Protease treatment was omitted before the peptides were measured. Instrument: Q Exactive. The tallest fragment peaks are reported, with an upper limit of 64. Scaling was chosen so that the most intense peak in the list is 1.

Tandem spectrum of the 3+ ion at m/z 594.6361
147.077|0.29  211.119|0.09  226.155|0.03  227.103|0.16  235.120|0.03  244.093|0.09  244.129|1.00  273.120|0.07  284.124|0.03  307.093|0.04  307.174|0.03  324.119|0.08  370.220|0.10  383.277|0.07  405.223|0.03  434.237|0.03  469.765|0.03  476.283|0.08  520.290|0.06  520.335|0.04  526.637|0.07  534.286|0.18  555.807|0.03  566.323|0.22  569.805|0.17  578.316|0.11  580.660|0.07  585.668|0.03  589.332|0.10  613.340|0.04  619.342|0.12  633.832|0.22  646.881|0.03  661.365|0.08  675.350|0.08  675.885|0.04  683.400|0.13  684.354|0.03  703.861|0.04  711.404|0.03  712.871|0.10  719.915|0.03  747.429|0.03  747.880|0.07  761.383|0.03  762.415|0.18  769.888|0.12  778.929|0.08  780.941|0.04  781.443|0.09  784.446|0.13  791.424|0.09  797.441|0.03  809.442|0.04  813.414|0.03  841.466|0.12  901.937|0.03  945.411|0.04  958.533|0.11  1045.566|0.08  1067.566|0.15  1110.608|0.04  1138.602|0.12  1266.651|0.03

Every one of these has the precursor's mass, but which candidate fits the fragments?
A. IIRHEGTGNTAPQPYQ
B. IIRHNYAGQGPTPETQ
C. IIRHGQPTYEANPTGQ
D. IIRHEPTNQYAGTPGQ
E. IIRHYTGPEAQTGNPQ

It's E: IIRHYTGPEAQTGNPQ.

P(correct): 99%
Annotation: 147.077 is y1+ | 227.103 is y2-NH3+ | 244.129 is y2+ | 273.120 is int TGN | 284.124 is int GPE | 383.277 is b3+ | 469.765 is b8++ | 520.335 is b4+ | 534.286 is b9++ | 569.805 is b10++ | 633.832 is b11++ | 675.350 is b12-H2O++ | 683.400 is b5+ | 684.354 is b12++ | 703.861 is b13-H2O++ | 712.871 is b13++ | 761.383 is b14-NH3++ | 769.888 is b14++ | 784.446 is b6+ | 841.466 is b7+ | 1067.566 is b9+ | 1110.608 is a10+ | 1138.602 is b10+ | 1266.651 is b11+